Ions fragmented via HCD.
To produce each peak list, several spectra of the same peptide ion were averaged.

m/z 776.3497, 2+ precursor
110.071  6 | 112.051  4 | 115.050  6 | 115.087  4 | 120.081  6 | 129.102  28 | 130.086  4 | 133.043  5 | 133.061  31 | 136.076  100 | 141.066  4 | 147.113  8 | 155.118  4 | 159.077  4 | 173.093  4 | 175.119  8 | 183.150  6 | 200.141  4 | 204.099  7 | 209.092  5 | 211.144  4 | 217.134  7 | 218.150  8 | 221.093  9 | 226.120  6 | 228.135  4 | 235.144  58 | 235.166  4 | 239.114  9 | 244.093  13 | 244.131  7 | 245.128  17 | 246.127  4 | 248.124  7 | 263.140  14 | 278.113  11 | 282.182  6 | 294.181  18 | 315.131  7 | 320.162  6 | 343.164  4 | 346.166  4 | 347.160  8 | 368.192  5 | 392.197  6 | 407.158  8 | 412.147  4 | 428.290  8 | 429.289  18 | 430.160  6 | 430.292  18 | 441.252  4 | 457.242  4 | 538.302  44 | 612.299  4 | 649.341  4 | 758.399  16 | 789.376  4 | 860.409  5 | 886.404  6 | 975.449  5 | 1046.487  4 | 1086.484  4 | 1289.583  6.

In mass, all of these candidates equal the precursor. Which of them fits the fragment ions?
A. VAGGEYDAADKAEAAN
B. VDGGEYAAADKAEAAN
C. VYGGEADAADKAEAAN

Result: C, VYGGEADAADKAEAAN.

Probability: 99%
Annotation: 133.061 y1, 204.099 y2, 789.376 y8, 860.409 y9, 975.449 y10, 1046.487 y11, 1289.583 y14, 263.140 b2, 320.162 b3, 115.050 y1-H2O, 245.128 b2-H2O, 235.144 a2, 244.093 int. GGE, 278.113 int. YGG, 315.131 int. GGEA, 343.164 int. AEAA, 407.158 int. YGGE, 136.076 imm(Y), 246.127 b2-H2O M+1